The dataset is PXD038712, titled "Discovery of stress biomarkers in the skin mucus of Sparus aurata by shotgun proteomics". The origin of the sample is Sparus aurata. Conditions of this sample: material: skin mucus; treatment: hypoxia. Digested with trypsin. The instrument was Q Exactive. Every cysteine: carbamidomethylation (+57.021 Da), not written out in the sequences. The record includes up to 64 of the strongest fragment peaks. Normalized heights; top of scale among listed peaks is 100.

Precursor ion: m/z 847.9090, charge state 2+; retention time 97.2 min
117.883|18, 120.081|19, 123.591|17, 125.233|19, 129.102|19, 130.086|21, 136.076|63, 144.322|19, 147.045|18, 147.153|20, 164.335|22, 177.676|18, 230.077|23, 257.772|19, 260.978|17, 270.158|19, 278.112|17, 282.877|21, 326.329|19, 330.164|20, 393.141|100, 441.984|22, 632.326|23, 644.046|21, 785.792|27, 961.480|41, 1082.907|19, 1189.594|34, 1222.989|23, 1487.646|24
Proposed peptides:
#1 YNDIDLTIDEEINK (0.90)
Formula: C73H115N17O29; Intensity explained: 44%; Cleavages seen: 5 of 13; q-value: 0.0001; Species: Sparus aurata; Neutral mass: 1693.803 Da; Order not fixed by the main ion series: Y1-N2, D5-L6, T7-D9, E10-K14
Annotation:
632.326: y5
961.480: y8 +TID
1189.594: y10 +DL
278.112: b2 +YN
393.141: b3 +D
129.102: y1-H2O
130.086: y1-NH3
330.164: DLT internal
136.076: imm(Y)